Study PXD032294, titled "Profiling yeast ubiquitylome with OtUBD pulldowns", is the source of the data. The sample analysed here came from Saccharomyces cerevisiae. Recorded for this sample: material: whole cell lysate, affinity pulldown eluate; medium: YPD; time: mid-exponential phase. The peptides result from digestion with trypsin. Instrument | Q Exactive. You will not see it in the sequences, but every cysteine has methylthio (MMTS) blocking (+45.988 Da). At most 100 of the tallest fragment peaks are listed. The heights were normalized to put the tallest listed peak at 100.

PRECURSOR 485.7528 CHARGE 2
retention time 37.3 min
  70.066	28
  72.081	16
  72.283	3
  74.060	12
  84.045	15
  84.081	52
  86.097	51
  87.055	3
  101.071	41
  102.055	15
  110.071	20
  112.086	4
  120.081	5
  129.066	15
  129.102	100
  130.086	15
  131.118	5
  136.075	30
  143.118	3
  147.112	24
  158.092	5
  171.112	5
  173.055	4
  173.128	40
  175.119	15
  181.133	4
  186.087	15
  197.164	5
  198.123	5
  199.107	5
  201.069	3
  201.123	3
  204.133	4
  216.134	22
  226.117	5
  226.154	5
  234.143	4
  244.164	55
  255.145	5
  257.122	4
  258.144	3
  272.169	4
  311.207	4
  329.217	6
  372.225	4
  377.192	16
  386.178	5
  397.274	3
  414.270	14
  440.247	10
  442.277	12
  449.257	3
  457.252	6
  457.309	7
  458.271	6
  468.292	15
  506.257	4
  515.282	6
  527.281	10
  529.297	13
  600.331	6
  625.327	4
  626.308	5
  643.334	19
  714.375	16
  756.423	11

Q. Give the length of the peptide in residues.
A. Its length is 10 residues.

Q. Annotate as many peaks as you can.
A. immonium P at 70.07; immonium Q-NH3 at 84.05; immonium K-NH3 at 84.08; immonium L/I at 86.10; immonium N at 87.06; a2 at 101.07; b2 at 129.07; y1-H2O at 129.10; y1-NH3 at 130.09; y1 at 147.11; y2-H2O at 226.15; y2 at 244.16; b3 at 257.12; y4 at 414.27; y5 at 529.30; y6 at 600.33; y7 at 714.38

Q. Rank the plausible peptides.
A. AGQNADGLPK, probability 99%

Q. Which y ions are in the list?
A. y1, y2, y4, y5, y6 and y7.